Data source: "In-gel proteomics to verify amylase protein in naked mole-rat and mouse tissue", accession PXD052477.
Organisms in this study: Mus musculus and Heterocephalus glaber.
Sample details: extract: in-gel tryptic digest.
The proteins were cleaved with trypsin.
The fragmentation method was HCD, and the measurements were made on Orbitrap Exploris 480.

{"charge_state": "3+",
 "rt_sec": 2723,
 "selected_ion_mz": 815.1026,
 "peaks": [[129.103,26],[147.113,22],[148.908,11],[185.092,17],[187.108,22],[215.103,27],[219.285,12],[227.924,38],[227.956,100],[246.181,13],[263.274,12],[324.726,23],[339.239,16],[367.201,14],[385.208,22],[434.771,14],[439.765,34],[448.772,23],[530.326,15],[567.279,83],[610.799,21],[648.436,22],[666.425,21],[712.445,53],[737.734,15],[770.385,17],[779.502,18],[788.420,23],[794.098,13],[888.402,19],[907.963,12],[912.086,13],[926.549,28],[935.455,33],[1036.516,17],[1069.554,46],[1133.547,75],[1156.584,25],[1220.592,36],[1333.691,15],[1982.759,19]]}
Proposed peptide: VDPIKILM[Oxidation]PSLSPTM[Oxidation]EEGNIVK
Match confidence: almost certain
Formula: C107H183N25O35S2 | Precursor mass error: +4.5 ppm | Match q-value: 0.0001
Fragment assignments:
129.103: y1-H2O
147.113: y1
185.092: internal-PS
187.108: a2
215.103: b2
246.181: y2
339.239: internal-PIK
385.208: internal-PSLS
530.326: y5
567.279: y10++
610.799: y11++
666.425: b6
712.445: internal-PIKILM[Oxidation]
779.502: b7
788.420: y7
926.549: b8
935.455: y8
1036.516: y9
1069.554: y10-CH4SO
1133.547: y10
1156.584: y11-CH4SO
1220.592: y11
1333.691: y12